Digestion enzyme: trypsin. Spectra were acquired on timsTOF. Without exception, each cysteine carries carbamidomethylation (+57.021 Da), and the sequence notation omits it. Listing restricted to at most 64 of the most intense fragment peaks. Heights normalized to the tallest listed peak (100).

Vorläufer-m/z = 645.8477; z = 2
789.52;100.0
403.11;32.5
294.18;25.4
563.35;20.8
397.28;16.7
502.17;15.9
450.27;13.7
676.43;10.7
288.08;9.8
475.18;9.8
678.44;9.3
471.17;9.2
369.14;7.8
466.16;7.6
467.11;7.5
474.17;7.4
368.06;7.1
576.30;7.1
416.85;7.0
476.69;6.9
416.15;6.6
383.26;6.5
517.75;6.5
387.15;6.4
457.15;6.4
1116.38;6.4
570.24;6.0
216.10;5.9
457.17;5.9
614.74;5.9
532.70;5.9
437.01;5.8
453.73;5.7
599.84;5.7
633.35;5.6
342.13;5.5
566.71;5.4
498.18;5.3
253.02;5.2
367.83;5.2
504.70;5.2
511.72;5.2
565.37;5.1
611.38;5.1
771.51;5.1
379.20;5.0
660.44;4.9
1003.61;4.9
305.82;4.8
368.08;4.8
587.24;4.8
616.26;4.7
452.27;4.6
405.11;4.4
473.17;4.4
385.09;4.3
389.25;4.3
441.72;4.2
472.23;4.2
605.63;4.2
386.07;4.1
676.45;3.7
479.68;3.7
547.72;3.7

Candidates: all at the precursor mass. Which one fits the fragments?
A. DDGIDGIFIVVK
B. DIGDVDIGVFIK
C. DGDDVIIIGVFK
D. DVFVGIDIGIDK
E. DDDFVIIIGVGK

C, namely DGDDVIIIGVFK. Matched b and y ions stand at 2 for A, 2 for B, 9 for C, 0 for D and 0 for E.

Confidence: 99%
Labelled peaks: b3 at 288.08; y2 at 294.18; internal-IIGV at 383.26; b4-18 at 385.09; internal-GDDV at 387.15; b4 at 403.11; y4 at 450.27; b5 at 502.17; y5 at 563.35; y6 at 676.43; y7 at 789.52; y9 at 1003.61